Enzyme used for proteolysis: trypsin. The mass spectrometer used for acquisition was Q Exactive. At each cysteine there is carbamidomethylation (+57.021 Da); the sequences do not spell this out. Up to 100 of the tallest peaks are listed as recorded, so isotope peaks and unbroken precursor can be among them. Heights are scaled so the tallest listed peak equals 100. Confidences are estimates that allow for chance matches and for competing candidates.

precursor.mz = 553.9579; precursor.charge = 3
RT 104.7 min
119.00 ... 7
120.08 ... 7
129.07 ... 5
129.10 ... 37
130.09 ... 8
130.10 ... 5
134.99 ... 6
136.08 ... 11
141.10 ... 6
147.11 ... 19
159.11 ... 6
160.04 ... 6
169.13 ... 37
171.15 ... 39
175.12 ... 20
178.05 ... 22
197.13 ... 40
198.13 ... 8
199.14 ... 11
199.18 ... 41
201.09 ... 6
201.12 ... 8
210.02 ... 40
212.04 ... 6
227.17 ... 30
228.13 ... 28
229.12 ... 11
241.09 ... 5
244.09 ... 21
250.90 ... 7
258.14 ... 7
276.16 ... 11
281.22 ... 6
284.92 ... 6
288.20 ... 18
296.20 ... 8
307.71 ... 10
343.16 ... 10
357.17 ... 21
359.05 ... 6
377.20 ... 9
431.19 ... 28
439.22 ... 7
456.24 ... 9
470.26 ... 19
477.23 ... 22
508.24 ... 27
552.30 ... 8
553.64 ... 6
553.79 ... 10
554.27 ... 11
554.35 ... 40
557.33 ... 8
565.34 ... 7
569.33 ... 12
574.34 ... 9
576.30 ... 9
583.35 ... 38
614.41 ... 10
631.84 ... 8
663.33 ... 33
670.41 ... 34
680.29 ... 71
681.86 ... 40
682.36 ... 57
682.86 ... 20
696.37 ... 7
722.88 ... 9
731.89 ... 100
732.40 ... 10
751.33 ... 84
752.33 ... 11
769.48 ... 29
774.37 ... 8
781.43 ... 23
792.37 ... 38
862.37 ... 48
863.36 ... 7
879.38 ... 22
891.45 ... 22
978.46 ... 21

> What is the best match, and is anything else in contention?
ILLNEVVQAGDMTEK [confident, 99%]

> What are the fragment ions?
y_1-H2O (129.10) | y_1-NH3 (130.09) | y_1 (147.11) | a_2 (199.18) | b_2 (227.17) | internal-AGD (244.09) | y_2-H2O (258.14) | y_2 (276.16) | internal-NEV (343.16) | internal-LNE (357.17) | y_3 (377.20) | y_8-H2O^2 (431.19) | internal-LNEV (456.24) | internal-LLNE (470.26) | y_4 (508.24) | b_5-H2O (565.34) | b_5 (583.35) | y_6 (680.29) | y_7 (751.33) | y_7 isotope (752.33) | y_8-NH3 (862.37) | y_8 (879.38) | y_9 (978.46)